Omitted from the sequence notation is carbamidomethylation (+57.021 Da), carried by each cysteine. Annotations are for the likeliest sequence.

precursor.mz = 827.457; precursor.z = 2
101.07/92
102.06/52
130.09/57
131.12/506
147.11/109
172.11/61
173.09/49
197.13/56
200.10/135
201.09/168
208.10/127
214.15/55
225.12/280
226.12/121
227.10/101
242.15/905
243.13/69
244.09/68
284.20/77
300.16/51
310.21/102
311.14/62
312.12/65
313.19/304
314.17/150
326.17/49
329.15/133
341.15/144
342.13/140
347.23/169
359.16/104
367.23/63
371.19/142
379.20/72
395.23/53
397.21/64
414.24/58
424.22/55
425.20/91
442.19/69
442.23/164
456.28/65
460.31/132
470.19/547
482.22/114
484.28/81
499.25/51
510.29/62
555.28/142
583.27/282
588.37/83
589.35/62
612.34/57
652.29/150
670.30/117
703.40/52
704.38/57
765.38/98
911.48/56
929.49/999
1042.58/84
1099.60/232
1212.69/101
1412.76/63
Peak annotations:
  101.07 immonium Q
  102.06 immonium E
  130.09 y1-NH3
  147.11 y1
  172.11 int QA-CO
  173.09 int AE-CO
  200.10 int QA
  201.09 int AE
  214.15 a2
  225.12 b2-NH3
  227.10 int PQ(+0.98)
  242.15 b2
  243.13 int EL
  244.09 int DQ
  284.20 int LGI
  300.16 int ELG
  311.14 int QAE-H2O
  313.19 b3
  314.17 int AEL
  329.15 int QAE
  342.13 int PQ(+0.98)D
  347.23 y3
  371.19 int AELG
  397.21 int GIPQ(+0.98)
  414.24 a4
  424.22 b4-H2O
  425.20 b4-NH3
  442.23 b4
  460.31 y4
  470.19 int PQ(+0.98)DQ
  583.27 int PQ(+0.98)DQI
  588.37 y5
  612.34 b6
  670.30 int PQ(+0.98)DQIS
  703.40 y6
  911.48 y8-H2O
  929.49 y8
  1042.58 y9
  1099.60 y10
  1212.69 y11
  1412.76 y13
Rank 1: LQAELGIPQ(+0.98)DQISIK
Estimated probability: 60%
Competing matches: LQAELGIPQDQ(+0.98)ISIK (35%)
Precursor neutral mass: 1652.899 Da

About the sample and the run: The sample was sourced from Rattus norvegicus. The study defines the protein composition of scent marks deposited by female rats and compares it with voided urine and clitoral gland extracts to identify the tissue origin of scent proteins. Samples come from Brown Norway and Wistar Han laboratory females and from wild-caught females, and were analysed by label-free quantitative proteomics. Recorded for this sample: method: nanoLC-MS/MS, data-dependent acquisition, label-free. Proteins were digested with trypsin.